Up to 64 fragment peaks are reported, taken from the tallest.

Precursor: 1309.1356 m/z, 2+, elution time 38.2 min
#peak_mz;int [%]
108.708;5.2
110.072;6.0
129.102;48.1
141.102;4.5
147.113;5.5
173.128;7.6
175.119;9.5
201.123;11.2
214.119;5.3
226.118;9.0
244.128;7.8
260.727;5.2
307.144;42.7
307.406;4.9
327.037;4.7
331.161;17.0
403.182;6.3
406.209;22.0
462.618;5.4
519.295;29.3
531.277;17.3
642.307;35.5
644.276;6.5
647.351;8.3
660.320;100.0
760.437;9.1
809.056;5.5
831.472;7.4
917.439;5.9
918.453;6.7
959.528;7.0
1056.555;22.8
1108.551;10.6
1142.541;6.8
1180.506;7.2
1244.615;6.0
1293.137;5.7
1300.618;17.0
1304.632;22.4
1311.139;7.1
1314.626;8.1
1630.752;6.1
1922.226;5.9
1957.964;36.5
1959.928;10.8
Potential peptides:
* SLSDKEPSSGPEVSEEQALQLVC(cam)K: 99%
Mods: carbamidomethylation on C23; Chemical formula: C109H181N29O43S; Precursor mass error: -0.9 ppm; Bond coverage: 13 of 23; Source protein: Ubiquitin conjugation factor E4 B (UBE4B, O95155); Organism: Homo sapiens; Neutral mass: 2616.257 Da; Order taken from the database: S1-L2, S3-D4, P7-V13, S14-E16
Ion assignments: y1-H2O (129.102); y1 (147.113); a2 (173.128); b2 (201.123); int DK (244.128); y2 (307.144); int SDK (331.161); b4 (403.182); y3 (406.209); y4 (519.295); b5 (531.277); b6-H2O (642.307); y5 (647.351); b6 (660.320); y6 (760.437); y7 (831.472); y8 (959.528); precursor-NH3^2 (1300.618); y11 (1304.632); y18 (1957.964)

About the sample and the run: Taxonomy: Homo sapiens. Sample details: run type: fraction series; strain: HCCLM3; material: cells; health: hepatocellular carcinoma; method: Q Exactive, data-dependent LC-MS/MS. Ions fragmented via HCD.